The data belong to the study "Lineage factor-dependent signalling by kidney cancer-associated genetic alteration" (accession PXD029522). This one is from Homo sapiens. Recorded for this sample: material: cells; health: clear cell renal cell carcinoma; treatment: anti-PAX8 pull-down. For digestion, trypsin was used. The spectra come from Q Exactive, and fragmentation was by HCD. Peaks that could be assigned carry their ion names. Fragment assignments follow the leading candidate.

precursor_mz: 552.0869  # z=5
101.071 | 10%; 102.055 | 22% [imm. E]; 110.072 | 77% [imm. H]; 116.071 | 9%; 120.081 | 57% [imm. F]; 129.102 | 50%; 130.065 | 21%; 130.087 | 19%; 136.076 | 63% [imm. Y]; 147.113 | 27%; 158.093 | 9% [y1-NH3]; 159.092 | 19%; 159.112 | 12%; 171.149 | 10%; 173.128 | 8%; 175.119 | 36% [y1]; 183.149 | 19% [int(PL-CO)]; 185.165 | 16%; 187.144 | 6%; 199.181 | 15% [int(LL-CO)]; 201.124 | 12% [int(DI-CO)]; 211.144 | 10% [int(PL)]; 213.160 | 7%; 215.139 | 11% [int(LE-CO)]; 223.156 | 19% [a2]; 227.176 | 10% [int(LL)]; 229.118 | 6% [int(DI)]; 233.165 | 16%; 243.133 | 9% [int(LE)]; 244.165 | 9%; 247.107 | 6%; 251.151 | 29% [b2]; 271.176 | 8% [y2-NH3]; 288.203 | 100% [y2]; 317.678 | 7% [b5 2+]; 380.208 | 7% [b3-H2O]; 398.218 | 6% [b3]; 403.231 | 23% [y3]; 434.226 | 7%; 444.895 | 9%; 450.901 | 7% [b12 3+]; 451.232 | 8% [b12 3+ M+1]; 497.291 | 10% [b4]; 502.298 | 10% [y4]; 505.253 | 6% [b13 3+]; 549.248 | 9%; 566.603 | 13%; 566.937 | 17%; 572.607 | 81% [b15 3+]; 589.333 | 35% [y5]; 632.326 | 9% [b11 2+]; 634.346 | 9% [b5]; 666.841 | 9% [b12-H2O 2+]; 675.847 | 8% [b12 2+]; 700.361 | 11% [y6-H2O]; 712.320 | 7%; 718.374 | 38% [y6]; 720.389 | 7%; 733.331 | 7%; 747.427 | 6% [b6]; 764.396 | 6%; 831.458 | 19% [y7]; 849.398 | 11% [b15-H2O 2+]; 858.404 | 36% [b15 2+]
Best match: HLFVHIGHANHSYSDPLLESVDIR (high)
PTMs: none; Elemental formula: C124H186N36O36; Matched intensity: 73%; Bonds covered: 16 of 23; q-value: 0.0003; Protein: Transcriptional enhancer factor TEF-1 (TEAD1, P28347); Location: 237-260; Observed mass: 2755.398 Da; Residues whose order the peaks leave open: H1-L2, G7-H11, S14-D15, P16-L17